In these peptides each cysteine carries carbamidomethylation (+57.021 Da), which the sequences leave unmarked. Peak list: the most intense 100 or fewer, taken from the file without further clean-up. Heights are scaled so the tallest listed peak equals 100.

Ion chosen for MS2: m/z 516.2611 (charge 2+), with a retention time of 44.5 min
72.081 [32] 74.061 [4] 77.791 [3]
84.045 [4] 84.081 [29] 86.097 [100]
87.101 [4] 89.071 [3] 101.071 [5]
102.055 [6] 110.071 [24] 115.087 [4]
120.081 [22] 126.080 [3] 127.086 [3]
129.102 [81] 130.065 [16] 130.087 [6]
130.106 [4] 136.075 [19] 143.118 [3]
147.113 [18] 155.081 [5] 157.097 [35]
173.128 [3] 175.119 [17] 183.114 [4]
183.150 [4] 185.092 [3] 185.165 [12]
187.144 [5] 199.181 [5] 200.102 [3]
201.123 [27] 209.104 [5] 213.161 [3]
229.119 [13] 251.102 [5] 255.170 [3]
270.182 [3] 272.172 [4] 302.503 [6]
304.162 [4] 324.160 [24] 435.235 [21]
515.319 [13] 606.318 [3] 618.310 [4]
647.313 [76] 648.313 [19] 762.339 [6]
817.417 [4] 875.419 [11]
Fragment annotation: 175.119 (y1 +R), 272.172 (y2 +P), 435.235 (y3 +Y), 647.313 (y5 +PD), 324.160 (y5++), 762.339 (y6 +D), 875.419 (y7 +L), 157.097 (b2 +GV), 270.182 (b3 +L), 129.102 (a2), 185.165 (VL-CO internal), 201.123 (LD-CO internal), 213.161 (VL internal), 229.119 (LD internal), 72.081 (Imm-V), 86.097 (Imm-L/I), 136.075 (Imm-Y), 87.101 (Imm-L/I iso1), 130.106 (a2 iso1), 648.313 (y5 iso1)
Possible sequences:
1. GVLDPDYPR (99%)
Mods: none | Formula: C46H70N12O15 | Theoretical neutral mass: 1030.5084 Da | Explained intensity: 69% | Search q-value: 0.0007 | Source protein: Vitronectin (VTN, P04004) | Precursor neutral mass: 1030.508 Da | Termini: one end was not made by the enzyme | Order not fixed by the main ion series: G1-V2, P5-D6

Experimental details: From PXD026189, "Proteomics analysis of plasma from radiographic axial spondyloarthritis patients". The material is from Homo sapiens. The sample: material: depleted plasma; treatment: adalimumab; clinical group: axial spondyloarthritis, non-responder. Proteins were digested with trypsin. The measurements were made on Q Exactive HF.